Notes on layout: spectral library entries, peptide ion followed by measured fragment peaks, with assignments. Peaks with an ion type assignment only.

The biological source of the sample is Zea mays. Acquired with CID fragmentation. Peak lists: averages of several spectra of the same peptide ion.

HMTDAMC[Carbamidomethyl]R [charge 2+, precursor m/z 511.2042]
mz=269.10 int=16.3 = b2
mz=502.19 int=15.6 = prec-H2O++
mz=537.22 int=28.9 = y4
mz=556.21 int=7.4 = b5
mz=652.24 int=17.4 = y5
mz=753.29 int=100.0 = y6
mz=866.32 int=7.6 = y7-H2O
mz=867.31 int=8.4 = y7-H2O isotope
mz=884.33 int=92.2 = y7
Reliability: 0.99